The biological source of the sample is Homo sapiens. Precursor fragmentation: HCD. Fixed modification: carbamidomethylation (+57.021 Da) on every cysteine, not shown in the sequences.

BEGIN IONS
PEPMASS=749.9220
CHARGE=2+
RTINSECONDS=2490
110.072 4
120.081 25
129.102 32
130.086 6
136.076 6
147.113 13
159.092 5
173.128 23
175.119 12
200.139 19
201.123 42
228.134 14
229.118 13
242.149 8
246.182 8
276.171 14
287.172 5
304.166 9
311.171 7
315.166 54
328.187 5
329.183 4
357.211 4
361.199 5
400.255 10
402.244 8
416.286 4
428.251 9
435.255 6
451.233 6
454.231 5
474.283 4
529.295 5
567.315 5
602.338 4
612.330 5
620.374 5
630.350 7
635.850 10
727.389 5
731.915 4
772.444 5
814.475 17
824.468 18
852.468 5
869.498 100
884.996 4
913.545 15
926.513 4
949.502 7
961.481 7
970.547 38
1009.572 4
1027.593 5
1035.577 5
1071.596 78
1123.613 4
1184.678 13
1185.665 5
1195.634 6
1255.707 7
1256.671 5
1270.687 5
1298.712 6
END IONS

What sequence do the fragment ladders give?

The precursor has m/z 749.9220 and charge 2+, which gives a neutral mass of 1497.829 Da.

For the y series, read from the C-terminus and start from water plus a proton (19.018):
y1 175.119: +156.101 = R
y2 361.199: +186.080 = W
y3 474.283: +113.084 = L/I
y4 602.338: +128.055 = Q
y6 772.444: +170.106 = a mass that would fit A + V, or G + L/I
y7 869.498: +97.054 = P
y8 970.547: +101.049 = T
y9 1071.596: +101.049 = T
y10 1184.678: +113.082 = L/I
y11 1298.712: +114.034 = N
Step from the last y ion to MH+: 200.12 = a mass that would fit L/I + S, or T + V

b series (read from the N-terminus; start 1.007, a proton):
b2 201.123: +200.116 = a mass that would fit L/I + S, or T + V
b3 315.166: +114.043 = N
b4 428.251: +113.085 = L/I
b5 529.295: +101.044 = T
b6 630.350: +101.055 = T

These steps get as far as <200.116>NLTTP<170.106>QLWR, leaving the gaps open. Any L could be I.

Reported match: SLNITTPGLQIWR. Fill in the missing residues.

SL weighs 200.116, for the gap of 200.116.
GL weighs 170.106, for the gap of 170.106.
Calculated mass 1497.830 Da; observed 1497.829 Da.

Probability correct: 0.99
Ions assigned:
159.092  Imm-W
173.128  a2
175.119  y1
200.139  LN-28 internal
201.123  b2
228.134  LN internal
242.149  LQ internal
287.172  a3
311.171  NIT-18 internal
315.166  b3
329.183  NIT internal
361.199  y2
400.255  a4
428.251  b4
435.255  y7^2+
474.283  y3
529.295  b5
602.338  y4
612.330  b6-18
630.350  b6
772.444  y6
852.468  y7-17
869.498  y7
970.547  y8
1071.596  y9
1184.678  y10
1298.712  y11
Likely interfering peptide: KLDNLVAILDINR [z=2] - b3 357.211, y3 402.244, y7 814.475, y8 913.545, y11 1255.707